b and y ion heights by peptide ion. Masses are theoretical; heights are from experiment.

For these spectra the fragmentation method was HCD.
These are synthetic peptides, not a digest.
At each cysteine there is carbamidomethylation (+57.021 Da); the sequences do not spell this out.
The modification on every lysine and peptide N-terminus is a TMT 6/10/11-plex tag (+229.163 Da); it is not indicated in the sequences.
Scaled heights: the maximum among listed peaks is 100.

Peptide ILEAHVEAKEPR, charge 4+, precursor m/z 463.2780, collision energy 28
175.119 5 y(1)
272.172 70 y(2)
343.254 4 b(1)
379.740 1 y(4)²⁺
397.242 50 b(5)²⁺
398.898 28 y(8)³⁺
415.258 10 y(5)²⁺
422.577 43 y(9)³⁺
446.776 10 b(6)²⁺
456.338 8 b(2)
479.780 62 y(6)²⁺
483.966 10 b(9)³⁺
503.286 2 y(11)³⁺
511.298 7 b(7)²⁺
526.980 100 b(10)³⁺
529.314 86 y(7)²⁺
546.816 2 b(8)²⁺
559.331 2 b(11)³⁺
585.381 35 b(3)
597.843 9 y(8)²⁺
633.362 3 y(9)²⁺
656.418 32 b(4)
697.883 1 y(10)²⁺
754.425 1 y(11)²⁺
793.477 2 b(5)

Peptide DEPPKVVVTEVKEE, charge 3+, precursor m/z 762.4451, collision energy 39
148.060 8 y(1)
345.197 100 b(1)
474.240 54 b(2)
513.305 29 b(5)²⁺
562.839 24 b(6)²⁺
571.292 5 b(3)
612.374 24 b(7)²⁺
634.361 16 y(3)
661.908 10 b(8)²⁺
712.432 8 b(9)²⁺
733.429 15 y(4)
776.953 12 b(10)²⁺
862.472 5 y(5)
906.548 8 y(12)²⁺
963.520 17 y(6)
1062.588 12 y(7)
1161.656 8 y(8)
1223.740 5 b(7)
1260.725 6 y(9)

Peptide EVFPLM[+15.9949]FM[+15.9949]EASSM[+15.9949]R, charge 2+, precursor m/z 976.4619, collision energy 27
175.119 9 y(1)
322.154 2 y(2)
359.213 51 b(1)
409.186 3 y(3)
458.281 71 b(2)
496.218 4 y(4)
567.255 12 y(5)
605.350 100 b(3)
674.291 7 y(11)²⁺
696.298 2 y(6)
702.402 3 b(4)
747.825 4 y(12)²⁺
815.486 9 b(5)
843.333 1 y(7)
962.522 6 b(6)
990.402 3 y(8)
1109.590 2 b(7)
1250.521 1 y(10)
1347.574 11 y(11)
1385.668 2 b(9)
1593.711 2 y(13)

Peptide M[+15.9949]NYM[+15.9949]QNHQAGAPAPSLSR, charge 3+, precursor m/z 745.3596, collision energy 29
175.119 9 y(1)
262.151 3 y(2)
364.208 3 y(7)²⁺
375.235 1 y(3)
377.206 3 b(1)
491.249 3 b(2)
596.315 13 y(12)²⁺
630.357 4 y(6)
654.312 6 b(3)
654.787 29 b(8)²⁺
717.366 3 y(14)²⁺
718.816 12 b(10)²⁺
727.410 91 y(7)
754.335 14 b(11)²⁺
798.447 10 y(8)
801.347 6 b(4)
855.468 66 y(9)
926.505 100 y(10)
929.406 4 b(5)
930.422 4 b(15)²⁺
1043.449 12 b(6)
1054.564 45 y(11)
1180.508 4 b(7)
1191.623 8 y(12)

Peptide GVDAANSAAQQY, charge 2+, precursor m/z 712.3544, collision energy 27
182.081 15 y(1)
310.140 20 y(2)
438.198 5 y(3)
501.287 10 b(3)
572.324 10 b(4)
643.361 25 b(5)
757.404 25 b(6)
844.436 30 b(7)
915.473 70 b(8)
986.510 100 b(9)
1114.569 65 b(10)

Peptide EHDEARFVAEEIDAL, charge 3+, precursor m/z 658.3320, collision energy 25
132.102 17 y(1)
203.139 19 y(2)
318.166 5 y(3)
370.674 1 b(4)²⁺
431.250 2 y(4)
557.778 1 b(7)²⁺
607.312 11 b(8)²⁺
642.830 15 b(9)²⁺
707.352 28 b(10)²⁺
771.873 100 b(11)²⁺
828.415 33 b(12)²⁺
885.928 98 b(13)²⁺
921.447 46 b(14)²⁺

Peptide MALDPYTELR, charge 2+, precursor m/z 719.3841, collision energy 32
175.119 12 y(1)
288.203 19 y(2)
361.211 10 b(1)
432.248 9 b(2)
545.332 7 b(3)
660.359 93 b(4)
757.412 2 b(5)
778.409 100 y(6)
893.436 3 y(7)
920.475 4 b(6)
1006.520 3 y(8)
1021.523 2 b(7)
1077.557 6 y(9)
1150.565 8 b(8)
1263.649 3 b(9)

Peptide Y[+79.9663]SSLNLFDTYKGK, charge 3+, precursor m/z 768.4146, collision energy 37
376.276 23 y(1)
395.781 9 y(3)²⁺
433.297 42 y(2)
473.200 22 b(1)
477.313 14 y(4)²⁺
527.837 100 y(5)²⁺
560.232 10 b(2)
585.350 10 y(6)²⁺
647.264 11 b(3)
658.884 13 y(7)²⁺
715.426 12 y(8)²⁺
760.348 12 b(4)
772.448 14 y(9)²⁺
790.555 11 y(3)
828.990 4 y(10)²⁺
872.506 4 y(11)²⁺
874.391 31 b(5)
916.022 9 y(12)²⁺
935.973 7 b(11)²⁺
953.618 8 y(4)
987.475 12 b(6)
1054.666 8 y(5)
1169.693 9 y(6)
1249.570 24 b(8)
1316.761 7 y(7)

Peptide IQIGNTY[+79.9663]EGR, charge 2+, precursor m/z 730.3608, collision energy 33
175.119 43 y(1)
232.140 94 y(2)
343.254 100 b(1)
361.183 8 y(3)
471.313 82 b(2)
584.397 43 b(3)
604.213 6 y(4)
641.418 16 b(4)
705.260 8 y(5)
755.461 18 b(5)
819.303 8 y(6)
856.509 14 b(6)
876.325 37 y(7)
989.409 22 y(8)
1117.467 7 y(9)
1228.581 14 b(8)
1285.603 11 b(9)

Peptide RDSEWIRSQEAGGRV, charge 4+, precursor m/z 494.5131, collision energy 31
251.153 100 b(2)²⁺
388.230 100 y(4)
459.267 100 y(5)
480.254 100 y(9)²⁺
629.836 100 y(11)²⁺
630.338 100 b(8)²⁺

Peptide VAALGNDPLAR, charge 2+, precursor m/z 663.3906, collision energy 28
175.119 6 y(1)
329.239 10 b(1)
400.276 6 b(2)
456.293 100 y(4)
471.313 6 b(3)
584.397 6 b(4)
641.418 2 b(5)
742.384 4 y(7)
755.461 2 b(6)
855.468 2 y(8)
870.488 72 b(7)
926.505 3 y(9)
997.543 7 y(10)
1080.625 1 b(9)
1151.662 2 b(10)

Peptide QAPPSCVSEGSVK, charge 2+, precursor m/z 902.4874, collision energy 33
358.229 61 b(1)
376.276 25 y(1)
429.266 100 b(2)
475.344 7 y(2)
526.319 7 b(3)
562.376 4 y(3)
619.398 17 y(4)
639.832 4 y(10)²⁺
688.358 49 y(11)²⁺
710.403 3 b(5)
723.877 3 y(12)²⁺
748.440 4 y(5)
835.472 15 y(6)
870.434 6 b(6)
934.541 4 y(7)
969.503 3 b(7)
1056.535 2 b(8)
1094.571 4 y(8)
1181.603 4 y(9)
1185.577 2 b(9)
1278.656 10 y(10)
1329.631 2 b(11)
1375.709 33 y(11)
1446.746 8 y(12)

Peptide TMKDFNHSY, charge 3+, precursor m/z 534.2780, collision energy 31
182.081 4 y(1)
269.113 6 y(2)
406.172 3 y(3)
410.262 1 b(3)²⁺
467.775 20 b(4)²⁺
541.309 11 b(5)²⁺
598.331 100 b(6)²⁺
666.860 11 b(7)²⁺
1195.655 1 b(6)

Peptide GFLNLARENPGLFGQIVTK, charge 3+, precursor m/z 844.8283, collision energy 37
287.192 35 b(1)
376.276 80 y(1)
434.260 42 b(2)
477.323 100 y(2)
501.308 16 b(7)²⁺
547.344 26 b(3)
565.830 9 b(8)²⁺
576.392 74 y(3)
622.851 22 b(9)²⁺
644.895 3 y(10)²⁺
661.387 53 b(4)
671.377 6 b(10)²⁺
689.476 29 y(4)
699.888 32 b(11)²⁺
756.430 25 b(12)²⁺
774.471 26 b(5)
817.534 8 y(5)
829.964 13 b(13)²⁺
845.508 46 b(6)
858.475 18 b(14)²⁺
874.556 21 y(6)
880.007 2 y(14)²⁺
922.504 43 b(15)²⁺
936.549 2 y(15)²⁺
979.047 11 b(16)²⁺
993.570 4 y(16)²⁺
1001.609 3 b(7)
1021.624 13 y(7)
1028.581 5 b(17)²⁺
1050.112 3 y(17)²⁺
1079.104 2 b(18)²⁺
1123.647 2 y(18)²⁺
1130.652 5 b(8)
1134.708 4 y(8)
1191.730 3 y(9)
1244.695 11 b(9)
1288.783 9 y(10)
1398.769 4 b(11)
1402.826 2 y(11)
1511.853 3 b(12)
1531.868 3 y(12)
1658.922 2 b(13)
1687.969 2 y(13)
1715.943 2 b(14)
1844.002 2 b(15)
1872.090 1 y(15)